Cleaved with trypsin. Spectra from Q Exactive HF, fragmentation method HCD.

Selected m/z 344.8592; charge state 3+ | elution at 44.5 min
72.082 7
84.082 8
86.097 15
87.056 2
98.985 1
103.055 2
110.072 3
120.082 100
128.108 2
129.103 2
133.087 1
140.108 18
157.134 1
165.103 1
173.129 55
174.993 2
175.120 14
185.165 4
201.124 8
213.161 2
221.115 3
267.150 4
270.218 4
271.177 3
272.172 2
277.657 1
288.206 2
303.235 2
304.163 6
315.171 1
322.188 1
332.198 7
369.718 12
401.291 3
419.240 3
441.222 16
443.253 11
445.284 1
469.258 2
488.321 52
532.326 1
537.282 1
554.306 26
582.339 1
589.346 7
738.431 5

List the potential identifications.
#1 FFK(+56.03)LHER (90%)

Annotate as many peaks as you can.
| m/z | ion |
|---|---|
| 120.08 | imm. F |
| 554.31 | y4 |
| 441.22 | y3 |
| 86.10 | imm. L/I |
| 175.12 | y1 |
| 369.72 | y5++ |
| 443.25 | y6++ |
| 332.20 | int(FK(+56.03)) |
| 304.16 | y2 |
| 738.43 | y5 |
| 267.15 | a2 |
| 110.07 | imm. H |
| 221.12 | y3++ |
| 445.28 | int(FK(+56.03)L) |
| 537.28 | y4-NH3 |
| 582.34 | int(FK(+56.03)LH) |
| 277.66 | y4++ |

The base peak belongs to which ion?
Assignment for m/z 120.082: imm. F, i.e. the immonium ion of phenylalanine.

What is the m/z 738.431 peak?
The ion y5 gives the peak at m/z 738.431; it corresponds to the last 5 residues (KLHER), charge 1+.

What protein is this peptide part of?
Coronin-1C (CORO1C, Q9ULV4), residues 335 to 341.